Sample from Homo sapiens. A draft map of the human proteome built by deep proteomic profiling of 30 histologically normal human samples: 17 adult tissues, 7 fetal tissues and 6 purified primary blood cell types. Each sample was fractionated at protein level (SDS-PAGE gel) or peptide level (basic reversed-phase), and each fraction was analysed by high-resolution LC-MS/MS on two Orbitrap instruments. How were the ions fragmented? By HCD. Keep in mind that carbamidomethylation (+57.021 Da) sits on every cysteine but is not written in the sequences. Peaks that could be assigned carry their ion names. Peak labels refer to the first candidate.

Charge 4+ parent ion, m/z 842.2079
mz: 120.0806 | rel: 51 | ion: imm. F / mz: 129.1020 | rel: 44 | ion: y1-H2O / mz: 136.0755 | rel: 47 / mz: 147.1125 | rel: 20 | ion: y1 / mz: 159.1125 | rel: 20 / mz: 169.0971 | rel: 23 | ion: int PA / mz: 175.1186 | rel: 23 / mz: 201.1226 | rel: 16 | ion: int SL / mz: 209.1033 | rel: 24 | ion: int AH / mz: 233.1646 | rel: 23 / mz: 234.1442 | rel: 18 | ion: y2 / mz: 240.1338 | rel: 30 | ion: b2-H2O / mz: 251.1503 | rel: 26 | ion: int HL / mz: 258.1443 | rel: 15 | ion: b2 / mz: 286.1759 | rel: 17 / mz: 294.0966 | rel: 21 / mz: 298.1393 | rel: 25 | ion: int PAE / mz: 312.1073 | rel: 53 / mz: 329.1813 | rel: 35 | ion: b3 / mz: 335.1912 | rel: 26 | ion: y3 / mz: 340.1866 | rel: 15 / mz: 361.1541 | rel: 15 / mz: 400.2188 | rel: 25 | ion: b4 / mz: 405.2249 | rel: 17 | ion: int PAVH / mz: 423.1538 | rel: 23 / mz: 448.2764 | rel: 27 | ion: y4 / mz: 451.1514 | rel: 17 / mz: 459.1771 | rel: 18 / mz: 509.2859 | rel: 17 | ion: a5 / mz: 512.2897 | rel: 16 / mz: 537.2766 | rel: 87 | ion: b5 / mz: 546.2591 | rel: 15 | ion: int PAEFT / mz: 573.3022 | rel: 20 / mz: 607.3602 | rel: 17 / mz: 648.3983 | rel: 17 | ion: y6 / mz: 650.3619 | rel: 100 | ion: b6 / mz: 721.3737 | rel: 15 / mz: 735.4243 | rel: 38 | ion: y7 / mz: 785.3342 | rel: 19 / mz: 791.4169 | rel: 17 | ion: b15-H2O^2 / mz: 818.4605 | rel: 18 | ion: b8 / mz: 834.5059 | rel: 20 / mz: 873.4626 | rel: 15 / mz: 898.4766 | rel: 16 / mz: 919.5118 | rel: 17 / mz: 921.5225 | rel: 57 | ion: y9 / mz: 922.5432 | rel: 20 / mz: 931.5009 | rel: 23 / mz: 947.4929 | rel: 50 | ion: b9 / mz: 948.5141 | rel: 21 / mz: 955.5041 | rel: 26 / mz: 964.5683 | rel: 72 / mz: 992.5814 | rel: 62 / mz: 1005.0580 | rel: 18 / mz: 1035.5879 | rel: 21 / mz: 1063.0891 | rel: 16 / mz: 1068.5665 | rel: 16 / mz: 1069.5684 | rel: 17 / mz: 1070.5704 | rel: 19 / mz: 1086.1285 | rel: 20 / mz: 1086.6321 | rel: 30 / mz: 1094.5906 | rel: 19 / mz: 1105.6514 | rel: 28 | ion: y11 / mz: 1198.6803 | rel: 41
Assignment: (carb)-TLAAHLPAEFTPAVHASLDKFLASVSTVLTSK - 0.99
Modifications: carbamylation on the N-terminus | Molecular formula: C153H245N39O46 | Calculated monoisotopic mass: 3364.8031 Da | Precursor mass error: -0.2 ppm | Intensity explained: 49% | Cleavages seen: 15 of 31 | Source protein: Hemoglobin subunit alpha (HBA1, P69905) | Position in protein: 109-140 | Protein's organism: Homo sapiens | Neutral mass: 3364.802 Da | Order not fixed by the main ion series: T1-L2, P7-A8, F10-F21, L22-A23, S24-V25, T27-V28